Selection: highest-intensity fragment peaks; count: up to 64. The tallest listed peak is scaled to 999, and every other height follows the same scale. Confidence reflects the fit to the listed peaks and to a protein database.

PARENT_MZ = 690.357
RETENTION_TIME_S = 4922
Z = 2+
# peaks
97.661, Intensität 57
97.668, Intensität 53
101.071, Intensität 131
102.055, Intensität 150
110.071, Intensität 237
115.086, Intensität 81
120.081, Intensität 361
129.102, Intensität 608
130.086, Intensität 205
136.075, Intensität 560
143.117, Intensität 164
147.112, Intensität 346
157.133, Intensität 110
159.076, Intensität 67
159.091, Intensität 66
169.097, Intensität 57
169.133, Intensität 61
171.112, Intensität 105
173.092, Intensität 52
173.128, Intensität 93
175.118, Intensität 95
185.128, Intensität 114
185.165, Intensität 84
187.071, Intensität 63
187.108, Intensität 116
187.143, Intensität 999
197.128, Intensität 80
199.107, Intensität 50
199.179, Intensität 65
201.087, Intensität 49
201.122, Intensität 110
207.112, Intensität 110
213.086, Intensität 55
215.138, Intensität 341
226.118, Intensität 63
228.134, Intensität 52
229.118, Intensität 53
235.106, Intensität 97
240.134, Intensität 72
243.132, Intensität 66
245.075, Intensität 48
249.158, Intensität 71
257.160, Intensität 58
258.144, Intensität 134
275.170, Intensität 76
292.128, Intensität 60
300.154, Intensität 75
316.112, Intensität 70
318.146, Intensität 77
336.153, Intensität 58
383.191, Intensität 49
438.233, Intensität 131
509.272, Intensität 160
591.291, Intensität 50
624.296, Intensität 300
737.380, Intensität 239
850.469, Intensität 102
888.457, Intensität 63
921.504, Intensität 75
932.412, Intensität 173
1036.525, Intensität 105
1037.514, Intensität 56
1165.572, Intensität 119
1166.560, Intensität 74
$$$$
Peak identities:
* 147.112 = y1 +K
* 275.170 = y2 +Q
* 438.233 = y3 +Y
* 509.272 = y4 +A
* 624.296 = y5 +N[+0.9840]
* 737.380 = y6 +L
* 850.469 = y7 +L
* 921.504 = y8 +A
* 1036.525 = y9 +D
* 1165.572 = y10 +E
* 215.138 = b2 +TL
* 129.102 = y1-H2O
* 130.086 = y1-NH3
* 257.160 = y2-H2O
* 258.144 = y2-NH3
* 197.128 = b2-H2O
* 187.143 = a2
* 157.133 = internal AL-CO
* 159.076 = internal DA-CO
* 185.128 = internal AL
* 187.071 = internal DA
* 201.122 = internal LN[+0.9840]-CO
* 207.112 = internal AY-CO
* 229.118 = internal LN[+0.9840]
* 235.106 = internal AY
* 243.132 = internal LE
* 245.075 = internal ED
* 292.128 = internal YQ
* 300.154 = internal DAL
* 316.112 = internal EDA
* 101.071 = Imm-Q
* 102.055 = Imm-E
* 136.075 = Imm-Y
Top hit: TLEDALLN[+0.9840]AYQK
How sure: 99%
Elemental formula: C61H98N14O22 | Theoretical neutral mass: 1378.6980 Da | Backbone bonds with an ion: 10 of 11 | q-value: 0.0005 | Residues the ladder does not order: T1-L2

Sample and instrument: Sample conditions: organism: Homo sapiens; material: dental calculus (archaeological). Protease used: trypsin. For these measurements the instrument was Q Exactive Plus and fragmentation was done by HCD.